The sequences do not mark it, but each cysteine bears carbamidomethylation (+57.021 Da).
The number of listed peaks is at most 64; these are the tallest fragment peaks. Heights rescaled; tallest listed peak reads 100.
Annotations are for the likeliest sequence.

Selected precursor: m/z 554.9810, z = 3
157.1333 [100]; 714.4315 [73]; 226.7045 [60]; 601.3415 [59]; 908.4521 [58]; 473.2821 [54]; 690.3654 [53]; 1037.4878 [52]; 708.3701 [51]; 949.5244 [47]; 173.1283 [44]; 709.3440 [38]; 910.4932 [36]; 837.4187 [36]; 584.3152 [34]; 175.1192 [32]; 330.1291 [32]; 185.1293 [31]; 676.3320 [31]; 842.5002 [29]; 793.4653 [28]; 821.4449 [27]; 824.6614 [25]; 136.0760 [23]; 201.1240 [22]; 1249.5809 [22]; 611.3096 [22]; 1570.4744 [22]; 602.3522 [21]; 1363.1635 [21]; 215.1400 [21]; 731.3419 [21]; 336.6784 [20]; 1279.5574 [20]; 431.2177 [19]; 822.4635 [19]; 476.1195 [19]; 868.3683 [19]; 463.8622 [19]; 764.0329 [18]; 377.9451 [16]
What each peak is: [(175.12, "y1"), (473.28, "y4"), (601.34, "y5"), (714.43, "y6"), (842.50, "y7"), (708.37, "b6"), (821.44, "b7"), (949.52, "b8"), (584.32, "y5-NH3"), (690.37, "b6-H2O"), (136.08, "immonium Y")]
Candidate: RTIYSSLQLQALNR, 90%
PTMs: none
Error: -0.1 ppm
Share of listed intensity explained: 35%
From protein: Homeobox protein DLX-1 (DLX1, P56177)
Residues: 132-145
Organism: Homo sapiens
Residues the ladder does not order: R1-S6, A11-N13

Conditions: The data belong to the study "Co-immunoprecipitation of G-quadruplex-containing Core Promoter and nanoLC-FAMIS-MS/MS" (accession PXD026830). The specimen is from Homo sapiens. The study asks how G-quadruplex structures in core promoter DNA influence transcription by identifying nuclear proteins that bind a biotin-labeled G4-forming core promoter DNA. Pull-downs with HEK293T nuclear extract were done with or without the G4-stabilizing ligand TMPyP4 (20 µM). Sample details: strain: HEK293T; material: nuclear extract; extract: pull-down with biotinylated G4-containing core promoter DNA; treatment: vehicle (DMSO). Protein cleavage by trypsin. Fragment spectra were generated by HCD and measured on Orbitrap Exploris 480.